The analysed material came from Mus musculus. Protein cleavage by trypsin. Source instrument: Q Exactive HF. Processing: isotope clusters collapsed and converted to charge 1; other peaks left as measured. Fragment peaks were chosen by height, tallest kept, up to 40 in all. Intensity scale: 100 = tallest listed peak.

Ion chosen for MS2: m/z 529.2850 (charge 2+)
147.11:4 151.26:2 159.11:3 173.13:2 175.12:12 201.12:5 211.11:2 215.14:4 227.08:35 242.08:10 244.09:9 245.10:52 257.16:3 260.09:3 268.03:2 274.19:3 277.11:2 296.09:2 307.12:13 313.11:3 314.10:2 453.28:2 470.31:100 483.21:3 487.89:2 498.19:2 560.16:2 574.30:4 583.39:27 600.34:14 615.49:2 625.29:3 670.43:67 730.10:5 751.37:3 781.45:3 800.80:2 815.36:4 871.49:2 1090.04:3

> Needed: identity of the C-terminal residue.
Arginine, written R.

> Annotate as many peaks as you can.
internal SL-28: 173.13
y1: 175.12
internal SL: 201.12
b3-18: 242.08
internal DQ: 244.09
y2-17: 257.16
b3: 260.09
y2: 274.19
y4-17: 453.28
y4: 470.31
y5: 583.39
y6: 670.43
y7-17: 781.45

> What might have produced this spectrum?
1. GSDQSLPVVR | very high

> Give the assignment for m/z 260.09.
m/z 260.09 is labelled b3, which refers to the first 3 residues (GSD), charge 1+.

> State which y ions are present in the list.
y1, y2, y4, y5 and y6.

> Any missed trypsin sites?
Count: 0.

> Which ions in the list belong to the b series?
b3.